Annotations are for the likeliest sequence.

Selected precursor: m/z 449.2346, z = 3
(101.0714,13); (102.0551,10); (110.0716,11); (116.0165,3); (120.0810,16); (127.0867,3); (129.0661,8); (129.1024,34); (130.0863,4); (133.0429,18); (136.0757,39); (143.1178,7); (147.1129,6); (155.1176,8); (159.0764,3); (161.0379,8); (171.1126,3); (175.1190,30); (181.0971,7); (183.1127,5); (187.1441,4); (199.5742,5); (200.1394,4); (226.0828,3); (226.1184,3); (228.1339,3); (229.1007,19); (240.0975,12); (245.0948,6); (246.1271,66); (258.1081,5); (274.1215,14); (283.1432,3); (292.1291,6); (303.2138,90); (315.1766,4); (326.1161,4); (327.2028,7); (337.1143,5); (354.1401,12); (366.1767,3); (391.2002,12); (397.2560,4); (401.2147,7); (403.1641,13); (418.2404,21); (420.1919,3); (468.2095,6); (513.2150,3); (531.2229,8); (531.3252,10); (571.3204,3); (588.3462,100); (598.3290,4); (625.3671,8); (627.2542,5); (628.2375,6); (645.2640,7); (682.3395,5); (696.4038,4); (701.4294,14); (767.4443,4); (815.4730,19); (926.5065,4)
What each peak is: 175.12 is y1 +R, 303.21 is y2 +K, 418.24 is y3 +D, 531.33 is y4 +I, 588.35 is y5 +G, 701.43 is y6 +L, 815.47 is y7 +N, 274.12 is b2 +C(cam)L, 403.16 is b3 +E, 531.22 is b4 +Q, 645.26 is b5 +N, 401.21 is y3-NH3, 571.32 is y5-NH3, 926.51 is y8-NH3, 513.22 is b4-H2O, 627.25 is b5-H2O, 628.24 is b5-NH3, 133.04 is a1, 246.13 is a2, 143.12 is internal-LG-CO, 171.11 is internal-LG, 200.14 is internal-NL-CO, 228.13 is internal-NL, 240.10 is internal-EQ-H2O, 258.11 is internal-EQ, 101.07 is imm. Q, 102.06 is imm. E
First choice: C(cam)LEQNLGIDKR [99%]
Modified residues: carbamidomethylation on C1
Formula: C55H96N18O19S
Bonds covered: 9 of 10
Protein: Amino acid transporter (A0A3Q0KCR1)
Position in protein: 383-393
Precursor neutral mass: 1344.682 Da
Order taken from the database: C1-L2

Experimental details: Taxonomy: Schistosoma mansoni. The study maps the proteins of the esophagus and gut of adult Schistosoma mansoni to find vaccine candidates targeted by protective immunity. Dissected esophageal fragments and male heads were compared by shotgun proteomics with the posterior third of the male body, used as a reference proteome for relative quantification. Conditions of this sample: material: esophageal fragment; time: adult, 45 days after mouse infection. Proteins were cut into peptides with trypsin.